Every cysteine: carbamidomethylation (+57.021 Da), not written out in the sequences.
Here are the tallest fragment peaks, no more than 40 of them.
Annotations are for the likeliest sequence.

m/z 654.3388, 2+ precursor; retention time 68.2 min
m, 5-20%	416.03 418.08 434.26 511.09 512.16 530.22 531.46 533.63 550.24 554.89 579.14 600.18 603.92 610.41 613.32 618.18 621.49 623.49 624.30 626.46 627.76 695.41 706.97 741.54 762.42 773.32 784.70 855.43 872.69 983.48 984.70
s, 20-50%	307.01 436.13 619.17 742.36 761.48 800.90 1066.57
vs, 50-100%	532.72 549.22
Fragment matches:
307.01 y_2
416.03 b_4
418.08 y_3-H2O
436.13 y_3
530.22 b_5-NH3
549.22 y_4
550.24 y_4 isotope
742.36 b_7-NH3
761.48 y_6
762.42 y_6 isotope
855.43 b_8-NH3
872.69 b_8
983.48 b_9-H2O
1066.57 y_9
First choice: QLSSMLVLECK
How sure: 0.99
Formula: C55H98N14O18S2 | Calculated mass: 1306.6625 Da | Matched intensity: 41% | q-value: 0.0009 | Protein match: CTTNBP2 N-terminal-like protein (CTTNBP2NL, Q9P2B4) | Location: 177-187 | Protein's organism: Homo sapiens | Residues the ladder does not order: Q1-L2, L6-V7, C10-K11

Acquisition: The sample comes from Homo sapiens. The sample: strain: 38HK (HPV38 E6/E7-transformed keratinocytes); material: nuclear protein extract; extract: tandem affinity purification (IgG then calmodulin). Proteolytic enzyme: trypsin. Instrument: LTQ Orbitrap Elite (fragmentation by CID). Fragment tolerance: 0.5 m/z.